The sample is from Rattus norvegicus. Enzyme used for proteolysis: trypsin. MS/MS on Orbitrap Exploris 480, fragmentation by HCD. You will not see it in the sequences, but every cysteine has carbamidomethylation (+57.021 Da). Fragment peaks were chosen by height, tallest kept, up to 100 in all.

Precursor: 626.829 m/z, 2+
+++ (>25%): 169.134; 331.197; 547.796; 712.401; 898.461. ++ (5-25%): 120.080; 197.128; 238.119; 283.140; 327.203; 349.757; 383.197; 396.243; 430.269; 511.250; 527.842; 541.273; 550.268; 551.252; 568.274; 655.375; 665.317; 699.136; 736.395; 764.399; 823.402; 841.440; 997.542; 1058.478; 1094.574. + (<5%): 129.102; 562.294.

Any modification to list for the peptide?
No reportable modification.

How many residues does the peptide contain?
The peptide has 13 residues.

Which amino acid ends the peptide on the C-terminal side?
Lysine, written K.

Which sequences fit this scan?
#1 ASPVGEGPQVPSK [99%]

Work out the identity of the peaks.
ion	m/z
y1-H2O	129.102
internal PV-CO	169.134
internal PV	197.128
b3-H2O	238.119
internal GPQ	283.140
y3	331.197
y4	430.269
y11^2+	547.796
y6	655.375
y7	712.401
b9	823.402
y8	841.440
y9	898.461
y10	997.542
y11	1094.574

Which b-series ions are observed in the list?
b9.

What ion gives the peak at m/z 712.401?
The peak at m/z 712.401 comes from y7, that is, the last 7 residues (GPQVPSK), charge 1+.